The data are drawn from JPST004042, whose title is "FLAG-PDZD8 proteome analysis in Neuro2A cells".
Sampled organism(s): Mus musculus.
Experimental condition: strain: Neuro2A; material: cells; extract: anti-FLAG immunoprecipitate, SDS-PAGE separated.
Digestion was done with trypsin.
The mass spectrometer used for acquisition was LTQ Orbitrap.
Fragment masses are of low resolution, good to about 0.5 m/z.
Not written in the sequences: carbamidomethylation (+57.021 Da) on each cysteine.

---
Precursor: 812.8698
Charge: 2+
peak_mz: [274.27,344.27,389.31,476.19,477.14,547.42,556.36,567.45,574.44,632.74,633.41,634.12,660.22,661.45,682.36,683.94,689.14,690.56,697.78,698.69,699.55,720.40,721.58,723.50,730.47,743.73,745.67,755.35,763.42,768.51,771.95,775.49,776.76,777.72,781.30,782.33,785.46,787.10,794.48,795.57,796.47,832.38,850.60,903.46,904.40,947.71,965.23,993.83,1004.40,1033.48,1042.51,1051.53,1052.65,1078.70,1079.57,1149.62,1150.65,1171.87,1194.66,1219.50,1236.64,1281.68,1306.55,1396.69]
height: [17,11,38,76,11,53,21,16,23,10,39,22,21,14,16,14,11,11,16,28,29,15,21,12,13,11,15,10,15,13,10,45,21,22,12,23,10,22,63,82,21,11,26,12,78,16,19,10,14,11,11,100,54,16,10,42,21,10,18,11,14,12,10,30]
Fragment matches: 1051.53 = y9 | 904.40 = y8 | 476.19 = y4 | 1052.65 = y9 isotope | 547.42 = y5 | 775.49 = y7 | 1149.62 = b10 | 389.31 = y3 | 1396.69 = y12 | 850.60 = b7 | 574.44 = b5 | 721.58 = b6 | 556.36 = b5-18 | 1150.65 = b10 isotope | 660.22 = y6 | 1194.66 = y10 | 274.27 = y2 | 1078.70 = b9 | 1236.64 = b11 | 1281.68 = y11 | 832.38 = b7-18 | 1033.48 = y9-18 | 344.27 = b3 | 477.14 = y4 isotope | 1079.57 = b9 isotope
Likeliest peptide: DLDSE[Methyl]FEDLASDVR
Estimated confidence: fairly high, 90%
Modifications: methylation on E5 | Chemical formula: C68H105N17O29 | Explained intensity: 52% | Backbone bonds with an ion: 11 of 13 | From protein: PDZ domain-containing protein 8 (Pdzd8, B9EJ80) | Residues: 487-500 | Residues whose order the peaks leave open: D1-L2, V13-R14